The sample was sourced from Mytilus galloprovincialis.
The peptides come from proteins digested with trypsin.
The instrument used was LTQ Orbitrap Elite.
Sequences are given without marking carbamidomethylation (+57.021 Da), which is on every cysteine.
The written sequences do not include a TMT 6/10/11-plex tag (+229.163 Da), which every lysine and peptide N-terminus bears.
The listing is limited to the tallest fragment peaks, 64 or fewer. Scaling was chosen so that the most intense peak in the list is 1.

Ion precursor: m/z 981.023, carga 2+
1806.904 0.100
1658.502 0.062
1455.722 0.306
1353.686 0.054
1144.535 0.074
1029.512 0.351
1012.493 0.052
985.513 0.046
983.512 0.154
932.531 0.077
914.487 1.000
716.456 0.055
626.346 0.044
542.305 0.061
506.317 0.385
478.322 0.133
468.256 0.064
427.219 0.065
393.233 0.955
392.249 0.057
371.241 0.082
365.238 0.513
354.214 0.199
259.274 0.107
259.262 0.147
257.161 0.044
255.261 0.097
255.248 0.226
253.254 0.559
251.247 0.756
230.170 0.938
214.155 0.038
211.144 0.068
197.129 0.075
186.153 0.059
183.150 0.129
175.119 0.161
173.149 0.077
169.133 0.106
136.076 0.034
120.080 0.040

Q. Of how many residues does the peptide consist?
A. Residues: 16.

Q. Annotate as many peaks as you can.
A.
175.119 y1 +R
371.241 y3 +PV
542.305 y5 +GN
914.487 y9
1029.512 y10 +N(deam)
1144.535 y11 +D
1455.722 y14 +PLT
393.233 b1 +Y
506.317 b2 +I
716.456 b4 +PL
932.531 b6 +TD
257.161 y2-NH3
354.214 y3-NH3
468.256 y4-NH3
1012.493 y10-NH3
365.238 a1
478.322 a2
169.133 int(PV-CO)
183.150 int(IP-CO)
197.129 int(PV)
211.144 int(IP)
427.219 int(PLTD)
136.076 imm. Y
230.170 tag ion

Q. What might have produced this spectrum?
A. YIPLTDN(deam)GIAMGNPVR
Match confidence: firm
Not ruled out: none in contention

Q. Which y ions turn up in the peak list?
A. y1, y3, y5, y9, y10, y11 and y14.